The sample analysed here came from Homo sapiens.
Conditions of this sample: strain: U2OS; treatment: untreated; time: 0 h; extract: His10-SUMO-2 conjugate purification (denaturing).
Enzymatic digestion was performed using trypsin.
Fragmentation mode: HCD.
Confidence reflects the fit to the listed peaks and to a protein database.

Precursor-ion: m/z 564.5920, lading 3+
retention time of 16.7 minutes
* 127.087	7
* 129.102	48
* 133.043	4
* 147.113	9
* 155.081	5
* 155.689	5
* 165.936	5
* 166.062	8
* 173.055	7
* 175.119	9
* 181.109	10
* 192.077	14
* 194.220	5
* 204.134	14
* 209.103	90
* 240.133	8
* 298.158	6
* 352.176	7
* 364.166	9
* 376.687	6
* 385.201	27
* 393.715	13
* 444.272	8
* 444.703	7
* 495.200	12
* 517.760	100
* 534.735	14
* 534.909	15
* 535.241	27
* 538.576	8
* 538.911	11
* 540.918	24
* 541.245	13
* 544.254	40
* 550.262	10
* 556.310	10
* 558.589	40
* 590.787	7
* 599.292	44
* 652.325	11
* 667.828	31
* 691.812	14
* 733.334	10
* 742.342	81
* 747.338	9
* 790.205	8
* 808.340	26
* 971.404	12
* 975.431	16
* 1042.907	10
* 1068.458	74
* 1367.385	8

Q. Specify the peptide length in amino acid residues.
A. Length: 15 residues.

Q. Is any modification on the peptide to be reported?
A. Yes (carbamidomethylation on C10 and carbamidomethylation on C13).

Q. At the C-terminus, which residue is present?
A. Lysine, i.e. K.

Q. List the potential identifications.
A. AHTGEKPYGC[+57.0215]QVC[+57.0215]GK (near certain)

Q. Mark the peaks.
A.
y1-H2O 129.102
immonium C(cam) 133.043
y1 147.113
a2 181.109
y2 204.134
b2 209.103
b7-H2O 2+ 352.176
y3 364.166
y9 2+ 534.735
precursor-H2O 3+ 558.589
y12 2+ 691.812
y13-H2O 2+ 733.334
y13 2+ 742.342
y7 808.340
y8 971.404
y9 1068.458

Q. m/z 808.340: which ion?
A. The ion y7 gives the peak at m/z 808.340; it corresponds to the last 7 residues (GCQVCGK), charge 1+.

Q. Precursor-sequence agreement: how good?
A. From the calculated m/z, 564.5925, an error of -0.8 ppm follows.

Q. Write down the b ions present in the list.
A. b2.

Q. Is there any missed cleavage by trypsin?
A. No missed cleavages.